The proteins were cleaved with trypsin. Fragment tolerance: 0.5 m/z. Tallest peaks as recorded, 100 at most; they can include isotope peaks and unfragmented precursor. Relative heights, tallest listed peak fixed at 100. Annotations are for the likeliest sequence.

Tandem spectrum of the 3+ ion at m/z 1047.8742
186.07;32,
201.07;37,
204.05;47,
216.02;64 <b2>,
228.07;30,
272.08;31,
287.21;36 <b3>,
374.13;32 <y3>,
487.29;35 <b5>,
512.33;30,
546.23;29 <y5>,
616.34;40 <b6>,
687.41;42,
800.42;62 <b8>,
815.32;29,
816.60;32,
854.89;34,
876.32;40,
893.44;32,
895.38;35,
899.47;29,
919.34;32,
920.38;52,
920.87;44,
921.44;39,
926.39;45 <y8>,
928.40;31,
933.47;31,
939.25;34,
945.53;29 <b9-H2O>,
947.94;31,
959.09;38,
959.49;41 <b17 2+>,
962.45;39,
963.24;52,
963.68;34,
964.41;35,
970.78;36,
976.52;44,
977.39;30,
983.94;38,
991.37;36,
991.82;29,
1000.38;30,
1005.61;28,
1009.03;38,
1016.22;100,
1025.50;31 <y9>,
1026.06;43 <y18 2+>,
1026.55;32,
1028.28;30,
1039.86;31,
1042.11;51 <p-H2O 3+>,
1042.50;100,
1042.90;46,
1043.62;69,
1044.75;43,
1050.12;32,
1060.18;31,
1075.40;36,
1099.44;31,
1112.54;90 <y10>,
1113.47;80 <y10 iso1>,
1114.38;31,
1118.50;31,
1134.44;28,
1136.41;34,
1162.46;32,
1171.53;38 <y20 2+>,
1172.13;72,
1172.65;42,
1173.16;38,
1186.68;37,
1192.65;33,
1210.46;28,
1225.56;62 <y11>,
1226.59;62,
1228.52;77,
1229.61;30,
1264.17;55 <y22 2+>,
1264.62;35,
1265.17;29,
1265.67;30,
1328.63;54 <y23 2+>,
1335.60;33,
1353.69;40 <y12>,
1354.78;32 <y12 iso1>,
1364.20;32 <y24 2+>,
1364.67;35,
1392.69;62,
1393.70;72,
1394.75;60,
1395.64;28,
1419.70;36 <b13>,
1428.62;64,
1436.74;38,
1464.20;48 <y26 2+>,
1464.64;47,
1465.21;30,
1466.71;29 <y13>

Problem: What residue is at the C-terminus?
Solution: Lysine, written K.

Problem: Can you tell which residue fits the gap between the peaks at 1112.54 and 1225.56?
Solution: The observed gap, 113.02, agrees with the residue mass of leucine or isoleucine (L/I), 113.08.

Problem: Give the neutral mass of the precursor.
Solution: It is 3140.601 Da, since (m/z − 1.00728) × 3 gives that value.

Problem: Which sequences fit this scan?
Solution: {"SKAEAEALYQTKVQQLQISVDQHGDNLK": "very strong, 99%"}

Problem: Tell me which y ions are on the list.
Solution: y3, y5, y8, y9, y10, y11, y12, y13, y18, y20, y22, y23, y24 and y26.